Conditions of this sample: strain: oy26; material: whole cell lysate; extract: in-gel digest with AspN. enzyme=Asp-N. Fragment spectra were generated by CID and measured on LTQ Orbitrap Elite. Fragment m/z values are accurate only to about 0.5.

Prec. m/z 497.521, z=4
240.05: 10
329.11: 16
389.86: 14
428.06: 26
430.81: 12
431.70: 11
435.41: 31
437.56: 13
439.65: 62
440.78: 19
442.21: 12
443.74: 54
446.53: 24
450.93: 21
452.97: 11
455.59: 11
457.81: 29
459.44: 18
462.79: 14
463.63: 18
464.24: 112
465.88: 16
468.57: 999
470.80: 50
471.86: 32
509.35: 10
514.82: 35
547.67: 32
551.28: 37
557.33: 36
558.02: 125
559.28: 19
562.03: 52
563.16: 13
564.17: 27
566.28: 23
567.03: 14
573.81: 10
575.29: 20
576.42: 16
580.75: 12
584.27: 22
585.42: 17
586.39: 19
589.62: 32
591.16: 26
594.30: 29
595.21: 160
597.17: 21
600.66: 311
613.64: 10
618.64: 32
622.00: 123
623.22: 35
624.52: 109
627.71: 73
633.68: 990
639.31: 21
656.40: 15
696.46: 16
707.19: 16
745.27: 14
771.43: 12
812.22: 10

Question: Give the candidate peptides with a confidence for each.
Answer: DVRREMVVEKGLKEEVA
Confidence in the match: 0.99

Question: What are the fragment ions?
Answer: 575.29 [y5], 551.28 [y10 2+], 443.74 [b7 2+], 558.02 [b9 2+], 622.00 [b10 2+], 633.68 [b16 3+], 639.31 [b5-NH3], 600.66 [y11 2+ or b15 3+]

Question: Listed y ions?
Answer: y5 and y10.